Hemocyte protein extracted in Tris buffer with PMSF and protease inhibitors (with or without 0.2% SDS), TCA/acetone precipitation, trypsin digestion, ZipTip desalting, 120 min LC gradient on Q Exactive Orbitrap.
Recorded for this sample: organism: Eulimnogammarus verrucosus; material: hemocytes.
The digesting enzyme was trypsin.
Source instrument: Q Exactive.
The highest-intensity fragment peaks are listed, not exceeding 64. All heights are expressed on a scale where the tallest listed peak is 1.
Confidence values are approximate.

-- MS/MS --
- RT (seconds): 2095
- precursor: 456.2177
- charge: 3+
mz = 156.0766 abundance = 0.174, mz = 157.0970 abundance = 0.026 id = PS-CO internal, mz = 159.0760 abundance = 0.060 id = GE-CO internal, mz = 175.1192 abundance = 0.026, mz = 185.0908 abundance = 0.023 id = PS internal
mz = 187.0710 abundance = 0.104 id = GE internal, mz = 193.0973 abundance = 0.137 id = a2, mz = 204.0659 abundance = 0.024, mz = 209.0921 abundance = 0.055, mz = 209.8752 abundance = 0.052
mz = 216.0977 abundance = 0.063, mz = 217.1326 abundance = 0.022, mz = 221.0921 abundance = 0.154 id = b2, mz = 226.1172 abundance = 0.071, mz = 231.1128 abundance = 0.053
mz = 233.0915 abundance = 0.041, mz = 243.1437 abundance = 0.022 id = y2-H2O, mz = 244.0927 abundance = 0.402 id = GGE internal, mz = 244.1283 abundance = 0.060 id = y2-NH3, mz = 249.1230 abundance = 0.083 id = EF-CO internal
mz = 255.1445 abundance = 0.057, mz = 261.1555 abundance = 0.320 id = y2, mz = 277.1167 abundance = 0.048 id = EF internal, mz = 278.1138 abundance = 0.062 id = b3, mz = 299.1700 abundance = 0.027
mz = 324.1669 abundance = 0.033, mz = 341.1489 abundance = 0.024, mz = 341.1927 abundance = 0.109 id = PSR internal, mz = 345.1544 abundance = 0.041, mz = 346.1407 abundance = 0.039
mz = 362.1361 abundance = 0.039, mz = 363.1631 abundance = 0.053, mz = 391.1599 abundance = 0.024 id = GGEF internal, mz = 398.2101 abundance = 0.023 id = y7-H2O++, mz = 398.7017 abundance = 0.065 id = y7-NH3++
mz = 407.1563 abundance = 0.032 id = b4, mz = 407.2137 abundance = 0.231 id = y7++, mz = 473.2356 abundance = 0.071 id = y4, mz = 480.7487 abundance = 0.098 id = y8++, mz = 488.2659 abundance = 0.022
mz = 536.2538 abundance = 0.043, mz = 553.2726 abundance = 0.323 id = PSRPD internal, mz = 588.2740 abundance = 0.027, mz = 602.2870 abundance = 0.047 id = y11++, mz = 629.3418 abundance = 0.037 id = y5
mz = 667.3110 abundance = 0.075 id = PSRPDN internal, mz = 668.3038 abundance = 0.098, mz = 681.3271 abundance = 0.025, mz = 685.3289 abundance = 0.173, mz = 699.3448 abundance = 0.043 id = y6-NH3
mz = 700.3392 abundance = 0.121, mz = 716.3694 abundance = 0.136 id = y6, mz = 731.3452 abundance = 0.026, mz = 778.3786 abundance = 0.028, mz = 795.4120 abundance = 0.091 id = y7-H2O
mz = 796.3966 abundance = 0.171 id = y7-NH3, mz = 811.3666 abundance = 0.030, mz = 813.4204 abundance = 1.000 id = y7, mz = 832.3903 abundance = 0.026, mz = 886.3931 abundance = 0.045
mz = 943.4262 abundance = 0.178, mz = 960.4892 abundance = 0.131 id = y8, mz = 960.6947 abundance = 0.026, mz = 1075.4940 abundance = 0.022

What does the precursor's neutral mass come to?
The value is 1365.631 Da, the product of (m/z − 1.00728) and 3.

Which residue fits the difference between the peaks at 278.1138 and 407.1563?
The spacing comes out at 129.0425. That corresponds to glutamate (E), residue mass 129.0426.

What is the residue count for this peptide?
Number of residues: 12.

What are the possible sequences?
1. YGGEFPSRPDNK | confident

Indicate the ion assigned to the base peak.
m/z 813.4204 is assigned as y7, that is, the last 7 residues (PSRPDNK), charge 1+.

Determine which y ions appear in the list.
y2, y4, y5, y6, y7, y8 and y11.